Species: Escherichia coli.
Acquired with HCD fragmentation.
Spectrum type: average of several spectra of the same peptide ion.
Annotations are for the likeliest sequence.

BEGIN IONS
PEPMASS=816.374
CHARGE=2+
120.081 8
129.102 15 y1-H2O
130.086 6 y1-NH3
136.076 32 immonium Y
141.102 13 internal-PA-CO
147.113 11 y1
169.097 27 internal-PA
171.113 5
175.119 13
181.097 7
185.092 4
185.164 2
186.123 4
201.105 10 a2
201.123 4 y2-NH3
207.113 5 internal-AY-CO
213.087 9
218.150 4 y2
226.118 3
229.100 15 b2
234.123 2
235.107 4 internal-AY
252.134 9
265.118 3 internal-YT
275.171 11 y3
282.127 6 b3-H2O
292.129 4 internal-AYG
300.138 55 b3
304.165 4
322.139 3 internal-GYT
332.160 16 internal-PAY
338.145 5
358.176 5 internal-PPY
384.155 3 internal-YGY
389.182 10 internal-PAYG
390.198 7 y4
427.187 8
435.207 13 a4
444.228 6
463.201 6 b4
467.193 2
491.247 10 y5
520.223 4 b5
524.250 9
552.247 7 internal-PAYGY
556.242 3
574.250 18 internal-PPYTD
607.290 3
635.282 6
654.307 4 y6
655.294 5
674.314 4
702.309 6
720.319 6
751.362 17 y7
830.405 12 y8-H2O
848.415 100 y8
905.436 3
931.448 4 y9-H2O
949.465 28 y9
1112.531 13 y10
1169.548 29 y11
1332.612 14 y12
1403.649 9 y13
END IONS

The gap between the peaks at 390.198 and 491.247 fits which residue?
The observed gap, 101.049, agrees with the residue mass of threonine (T), 101.048.

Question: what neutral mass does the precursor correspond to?
Taking the proton mass 1.00728 off the m/z and then multiplying by 2 gives 1630.733 Da.

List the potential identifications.
MPAYGYTPPYTDGAK
Assignment confidence: confident
Other candidates: none

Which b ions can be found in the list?
b2, b3, b4 and b5.